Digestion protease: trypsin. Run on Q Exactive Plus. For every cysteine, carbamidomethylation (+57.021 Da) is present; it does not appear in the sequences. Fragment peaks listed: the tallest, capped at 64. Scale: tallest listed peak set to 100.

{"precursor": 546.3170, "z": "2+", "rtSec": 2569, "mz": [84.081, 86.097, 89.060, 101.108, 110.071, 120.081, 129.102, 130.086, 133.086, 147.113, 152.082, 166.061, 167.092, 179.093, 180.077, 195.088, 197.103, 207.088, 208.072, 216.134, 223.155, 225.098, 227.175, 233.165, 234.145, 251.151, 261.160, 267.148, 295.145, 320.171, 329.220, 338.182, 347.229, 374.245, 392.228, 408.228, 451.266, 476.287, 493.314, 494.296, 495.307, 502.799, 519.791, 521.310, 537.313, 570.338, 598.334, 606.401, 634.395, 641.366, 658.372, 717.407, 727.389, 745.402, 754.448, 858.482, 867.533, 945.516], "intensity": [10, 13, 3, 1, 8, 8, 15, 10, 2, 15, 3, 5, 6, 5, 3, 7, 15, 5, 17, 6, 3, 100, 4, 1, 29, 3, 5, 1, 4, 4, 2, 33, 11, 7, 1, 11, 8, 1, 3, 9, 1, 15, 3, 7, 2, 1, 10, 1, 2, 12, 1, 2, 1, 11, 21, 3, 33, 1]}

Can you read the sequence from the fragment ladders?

The precursor's neutral mass is 1090.619 Da, given m/z 546.3170 and charge 2+.

Reading from the C-terminal end, the y series starts at water plus a proton (19.018):
y1 147.113: +128.095 = K
y2 234.145: +87.032 = S
y3 347.229: +113.084 = L/I
y4 494.296: +147.067 = F
y5 641.366: +147.070 = F
y6 754.448: +113.082 = L/I
y7 867.533: +113.085 = L/I
The whole peptide (MH+) lies 224.09 above the last y ion, matching a gap consistent with H + S

The b-ion series, read from the N-terminus, with a start of 1.007 (one proton):
b2 225.098: +224.091 = a gap consistent with H + S
b3 338.182: +113.084 = L/I
b4 451.266: +113.084 = L/I
b5 598.334: +147.068 = F
b6 745.402: +147.068 = F
b7 858.482: +113.080 = L/I
b8 945.516: +87.034 = S
Going from the last b ion to the whole peptide (MH+ minus water): 128.10 = K

So far the sequence reads [gap 224.091]LLFFLSK, with masses in place of the unread parts. L is written for L/I.

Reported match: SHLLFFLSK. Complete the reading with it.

224.091 = SH (calculated 224.091)
Calculated mass 1090.618 Da; observed 1090.619 Da.

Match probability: 0.99
Fragment ions: 84.081 -> immonium K-17; 86.097 -> immonium L/I; 101.108 -> immonium K; 110.071 -> immonium H; 120.081 -> immonium F; 129.102 -> y(1)-18; 130.086 -> y(1)-17; 147.113 -> y(1); 197.103 -> a(2); 207.088 -> b(2)-18; 216.134 -> y(2)-18; 223.155 -> internal HL-28; 225.098 -> b(2); 227.175 -> internal LL; 233.165 -> internal LF-28; 234.145 -> y(2); 251.151 -> internal HL; 261.160 -> internal LF; 267.148 -> internal FF-28; 295.145 -> internal FF; 320.171 -> b(3)-18; 329.220 -> y(3)-18; 338.182 -> b(3); 347.229 -> y(3); 374.245 -> internal LLF; 408.228 -> internal LFF; 451.266 -> b(4); 476.287 -> y(4)-18; 494.296 -> y(4); 502.799 -> y(8)^2; 521.310 -> internal LLFF; 537.313 -> p-18^2; 570.338 -> a(5); 598.334 -> b(5); 641.366 -> y(5); 717.407 -> a(6); 727.389 -> b(6)-18; 745.402 -> b(6); 754.448 -> y(6); 858.482 -> b(7); 867.533 -> y(7); 945.516 -> b(8)